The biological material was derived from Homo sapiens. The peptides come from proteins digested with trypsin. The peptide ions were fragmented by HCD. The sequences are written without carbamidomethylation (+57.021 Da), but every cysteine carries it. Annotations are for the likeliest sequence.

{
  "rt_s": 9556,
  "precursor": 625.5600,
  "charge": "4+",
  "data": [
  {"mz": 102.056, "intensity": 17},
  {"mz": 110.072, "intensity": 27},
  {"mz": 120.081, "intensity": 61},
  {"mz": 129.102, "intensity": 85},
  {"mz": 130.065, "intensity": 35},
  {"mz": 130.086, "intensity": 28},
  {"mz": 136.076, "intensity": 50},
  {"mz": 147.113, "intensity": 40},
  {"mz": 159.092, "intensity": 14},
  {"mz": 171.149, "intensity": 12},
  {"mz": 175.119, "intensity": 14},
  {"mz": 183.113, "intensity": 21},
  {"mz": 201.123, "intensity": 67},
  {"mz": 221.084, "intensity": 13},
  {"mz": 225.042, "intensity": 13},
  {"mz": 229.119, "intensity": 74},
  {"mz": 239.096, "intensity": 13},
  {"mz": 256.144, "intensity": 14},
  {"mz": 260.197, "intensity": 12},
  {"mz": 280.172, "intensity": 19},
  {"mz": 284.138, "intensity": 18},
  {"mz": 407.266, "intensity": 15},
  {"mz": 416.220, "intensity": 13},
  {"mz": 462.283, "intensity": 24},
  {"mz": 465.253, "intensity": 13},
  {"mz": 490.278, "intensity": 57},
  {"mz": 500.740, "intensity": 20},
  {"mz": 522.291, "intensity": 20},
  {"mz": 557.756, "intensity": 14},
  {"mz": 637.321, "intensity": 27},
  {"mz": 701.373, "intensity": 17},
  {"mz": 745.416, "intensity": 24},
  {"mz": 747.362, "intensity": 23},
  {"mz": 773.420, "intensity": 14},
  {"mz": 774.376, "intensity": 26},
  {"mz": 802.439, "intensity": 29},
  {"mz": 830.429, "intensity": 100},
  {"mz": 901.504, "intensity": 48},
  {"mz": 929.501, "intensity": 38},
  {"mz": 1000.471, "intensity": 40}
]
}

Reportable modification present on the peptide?
Yes. Modification(s): deamidation on N17.

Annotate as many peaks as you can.
830.429 -> b7, 129.102 -> y1-H2O, 229.119 -> int. VE, 201.123 -> int. VE-CO, 120.081 -> immonium F, 490.278 -> b4, 136.076 -> immonium Y, 901.504 -> a8, 1000.471 -> y8, 147.113 -> y1, 929.501 -> b8, 802.439 -> a7, 130.086 -> y1-NH3, 637.321 -> y5, 110.072 -> immonium H, 774.376 -> y6, 462.283 -> a4, 745.416 -> a6, 747.362 -> b19^3, 500.740 -> y8^2, 522.291 -> y4, 284.138 -> int. PW, 102.056 -> immonium E, 407.266 -> y3, 557.756 -> y9^2, 256.144 -> int. PW-CO, 159.092 -> immonium W, 773.420 -> b6, 465.253 -> b8^2, 260.197 -> y2

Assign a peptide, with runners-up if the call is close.
GRLYPWGVVEVENPEHN[Deamidated]DFLK
Estimated probability: 0.90
Not ruled out: nothing close

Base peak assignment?
Peak m/z 830.429 -> b7: the first 7 residues (GRLYPWG), charge 1+.